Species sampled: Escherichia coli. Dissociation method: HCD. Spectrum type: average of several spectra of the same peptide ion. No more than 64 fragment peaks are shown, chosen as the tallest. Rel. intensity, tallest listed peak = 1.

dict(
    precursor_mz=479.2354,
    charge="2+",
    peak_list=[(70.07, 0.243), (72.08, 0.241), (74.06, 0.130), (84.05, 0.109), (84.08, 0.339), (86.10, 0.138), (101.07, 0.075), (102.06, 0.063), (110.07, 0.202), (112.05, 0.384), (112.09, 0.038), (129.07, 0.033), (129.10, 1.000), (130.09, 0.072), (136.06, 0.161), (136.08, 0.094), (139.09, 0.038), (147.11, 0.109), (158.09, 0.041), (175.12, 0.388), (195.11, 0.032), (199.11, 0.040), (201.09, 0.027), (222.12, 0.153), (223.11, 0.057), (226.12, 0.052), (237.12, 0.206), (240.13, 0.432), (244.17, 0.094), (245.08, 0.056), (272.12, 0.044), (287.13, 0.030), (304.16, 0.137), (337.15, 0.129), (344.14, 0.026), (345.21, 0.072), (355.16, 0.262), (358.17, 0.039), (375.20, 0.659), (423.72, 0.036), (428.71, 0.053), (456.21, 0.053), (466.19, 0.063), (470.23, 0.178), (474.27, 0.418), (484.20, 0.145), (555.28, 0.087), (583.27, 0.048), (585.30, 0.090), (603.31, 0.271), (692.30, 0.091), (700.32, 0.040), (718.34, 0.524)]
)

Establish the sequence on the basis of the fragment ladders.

A precursor at m/z 479.2354 with charge 2+ means a neutral mass of 956.456 Da.

Beginning at water plus a proton (19.018), read the y ions from the C-terminus:
y1 175.12: +156.10 = R
y2 304.16: +129.04 = E
y3 375.20: +71.04 = A
y4 474.27: +99.07 = V
y5 603.31: +129.04 = E
y6 718.34: +115.03 = D
The gap from the last y ion to the whole peptide (MH+) is 239.12, which corresponds to an open gap

Reading the b ions from the N-terminus, with a proton (1.007) as the start:
b? 240.13: +239.12 = an open gap
b? 355.16: +115.03 = D
b? 484.20: +129.04 = E
b? 583.27: +99.07 = V
Spacing between the final b ion and MH+ minus water: 356.18 = an open gap

Combined: [gap 239.12]DEVAER. These steps give only the mass of each gap.

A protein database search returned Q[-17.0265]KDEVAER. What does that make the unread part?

239.12: Q[-17.0265]K, 239.127 by calculation
Its calculated mass is 956.456 Da, and the precursor gives 956.456.

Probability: 0.99
Peak identities:
175.12	y1
304.16	y2
375.20	y3
474.27	y4
603.31	y5
718.34	y6
423.72	y7 2+
240.13	b2
355.16	b3
484.20	b4
583.27	b5
158.09	y1-NH3
287.13	y2-NH3
358.17	y3-NH3
585.30	y5-H2O
700.32	y6-H2O
222.12	b2-H2O
223.11	b2-NH3
337.15	b3-H2O
466.19	b4-H2O
84.05	a1
456.21	a4
555.28	a5
470.23	precursor-H2O 2+
201.09	int. AE
245.08	int. DE
344.14	int. DEV
72.08	imm. V
84.08	imm. K-NH3
102.06	imm. E
112.09	imm. R-NH3